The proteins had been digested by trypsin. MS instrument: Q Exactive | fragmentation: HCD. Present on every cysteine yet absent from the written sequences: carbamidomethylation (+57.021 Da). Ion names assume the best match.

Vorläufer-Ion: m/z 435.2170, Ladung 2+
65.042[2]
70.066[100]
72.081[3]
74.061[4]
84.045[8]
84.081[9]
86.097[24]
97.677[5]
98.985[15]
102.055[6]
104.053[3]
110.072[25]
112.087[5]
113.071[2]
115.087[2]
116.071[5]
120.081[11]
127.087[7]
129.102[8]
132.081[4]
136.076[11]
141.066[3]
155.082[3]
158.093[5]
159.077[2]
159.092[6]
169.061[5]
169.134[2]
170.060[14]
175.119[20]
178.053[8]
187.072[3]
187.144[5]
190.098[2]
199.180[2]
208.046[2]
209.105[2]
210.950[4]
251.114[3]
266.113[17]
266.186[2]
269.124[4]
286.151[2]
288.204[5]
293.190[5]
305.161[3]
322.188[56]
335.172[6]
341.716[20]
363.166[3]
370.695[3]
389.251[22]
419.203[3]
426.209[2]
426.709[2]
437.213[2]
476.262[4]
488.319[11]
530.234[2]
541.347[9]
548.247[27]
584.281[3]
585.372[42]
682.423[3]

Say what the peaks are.
175.119: y1 +R, 322.188: y2 +F, 437.213: y3 +D, 548.247: b5, 158.093: y1-NH3, 305.161: y2-NH3, 419.203: y3-H2O, 530.234: b5-H2O, 74.061: a1, 426.209: precursor-H2O^2+, 426.709: precursor-NH3^2+, 70.066: immonium P, 110.072: immonium H, 112.087: immonium R-NH3, 120.081: immonium F

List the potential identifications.
TPPHDFR
ID confidence: 90%
Probably mixed in: EGPPVTLR (2+, m/z 434.75): 187.072: b2, 288.204: y2, 389.251: y3, 488.319: y4, 585.372: y5, 682.423: y6